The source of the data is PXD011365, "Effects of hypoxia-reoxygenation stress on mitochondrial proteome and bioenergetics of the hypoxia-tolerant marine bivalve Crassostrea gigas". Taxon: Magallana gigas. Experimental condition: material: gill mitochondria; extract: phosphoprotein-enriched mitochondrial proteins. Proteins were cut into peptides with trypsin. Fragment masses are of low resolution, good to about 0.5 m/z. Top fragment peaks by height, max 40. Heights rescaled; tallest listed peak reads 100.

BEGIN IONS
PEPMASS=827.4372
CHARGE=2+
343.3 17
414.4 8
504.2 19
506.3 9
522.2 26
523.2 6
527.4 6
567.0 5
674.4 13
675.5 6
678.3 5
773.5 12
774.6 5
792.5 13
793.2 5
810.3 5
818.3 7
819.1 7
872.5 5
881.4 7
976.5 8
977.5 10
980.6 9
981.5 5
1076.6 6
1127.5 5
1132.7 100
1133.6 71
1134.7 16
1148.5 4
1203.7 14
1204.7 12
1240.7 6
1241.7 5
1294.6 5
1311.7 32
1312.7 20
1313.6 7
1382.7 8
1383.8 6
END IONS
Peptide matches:
* TADYAPYVVFIAAPR - 0.99
Chemical formula: C79H116N18O21; Theoretical neutral mass: 1652.8562 Da; Precursor error: +2.2 ppm; Share of listed intensity explained: 81%
Labelled peaks:
y3 343.3
y4 414.4
b5-H2O 504.2
b5 522.2
b5 iso1 523.2
y5 527.4
y10²⁺ 567.0
y6 674.4
y6 iso1 675.5
y7 773.5
y7 iso1 774.6
y8 872.5
b8 881.4
b9 980.6
b9 iso1 981.5
b10 1127.5
y10 1132.7
y10 iso1 1133.6
y11 1203.7
y11 iso1 1204.7
b11 1240.7
b11 iso1 1241.7
b12-NH3 1294.6
b12 1311.7
b12 iso1 1312.7
b13 1382.7
b13 iso1 1383.8